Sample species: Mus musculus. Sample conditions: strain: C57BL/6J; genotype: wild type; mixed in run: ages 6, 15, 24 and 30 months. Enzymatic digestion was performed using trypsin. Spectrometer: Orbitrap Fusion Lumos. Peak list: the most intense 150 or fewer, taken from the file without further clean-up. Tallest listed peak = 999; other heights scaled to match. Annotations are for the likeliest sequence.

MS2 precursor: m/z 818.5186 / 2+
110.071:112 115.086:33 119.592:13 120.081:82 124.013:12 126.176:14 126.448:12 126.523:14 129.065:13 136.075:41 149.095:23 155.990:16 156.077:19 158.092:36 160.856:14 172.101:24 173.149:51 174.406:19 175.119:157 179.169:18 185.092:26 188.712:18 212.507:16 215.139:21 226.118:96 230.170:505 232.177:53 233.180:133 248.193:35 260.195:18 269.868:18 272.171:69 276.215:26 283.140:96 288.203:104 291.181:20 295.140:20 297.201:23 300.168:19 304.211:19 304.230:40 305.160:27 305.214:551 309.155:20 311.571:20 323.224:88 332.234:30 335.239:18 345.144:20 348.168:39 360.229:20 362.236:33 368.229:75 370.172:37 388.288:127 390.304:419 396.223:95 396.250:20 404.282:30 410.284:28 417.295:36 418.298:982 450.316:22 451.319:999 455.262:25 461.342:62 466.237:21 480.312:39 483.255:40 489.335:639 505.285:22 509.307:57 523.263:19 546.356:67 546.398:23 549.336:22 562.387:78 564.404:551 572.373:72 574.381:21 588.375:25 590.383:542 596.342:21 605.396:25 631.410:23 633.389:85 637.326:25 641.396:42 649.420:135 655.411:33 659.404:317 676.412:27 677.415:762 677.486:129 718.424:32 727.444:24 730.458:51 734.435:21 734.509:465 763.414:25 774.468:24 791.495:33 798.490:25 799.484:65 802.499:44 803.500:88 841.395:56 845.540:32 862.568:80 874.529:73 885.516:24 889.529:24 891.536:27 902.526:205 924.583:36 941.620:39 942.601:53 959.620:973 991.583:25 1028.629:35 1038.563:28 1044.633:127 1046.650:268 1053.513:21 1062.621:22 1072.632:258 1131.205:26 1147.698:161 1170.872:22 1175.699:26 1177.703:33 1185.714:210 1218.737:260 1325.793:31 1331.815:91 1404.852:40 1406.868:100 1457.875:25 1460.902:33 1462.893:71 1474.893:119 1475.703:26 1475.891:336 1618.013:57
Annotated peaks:
451.319  y(1)
564.404  y(2)
677.486  y(3)
734.509  y(4)
862.568  y(5)
959.620  y(6)
480.312  y(6)^2+
1046.650  y(7)
1147.698  y(8)
1218.737  y(9)
418.298  b(1)
489.335  b(2)
590.383  b(3)
677.415  b(4)
774.468  b(5)
902.526  b(6)
1072.632  b(8)
1185.714  b(9)
845.540  y(5)-NH3
942.601  y(6)-NH3
572.373  b(3)-H2O
659.404  b(4)-H2O
390.304  a(1)
461.342  a(2)
562.387  a(3)
649.420  a(4)
874.529  a(6)
1044.633  a(8)
185.092  internal-SP
226.118  internal-PQ
283.140  internal-PQG
370.172  internal-SPQG
396.223  internal-PQGL
509.307  internal-PQGLL
305.214  cleaved tag
Putative IDs: {"(+304.21)-LATSPQGLLK(+304.21)": "confident, 99%"}
Mods: a TMTpro tag on the N-terminus and a TMTpro tag on K10 | Chemical formula: C62[13C]14H132N14[15N]4O20 | Explained intensity: 67% | Species: Mus musculus | Order not fixed by the main ion series: none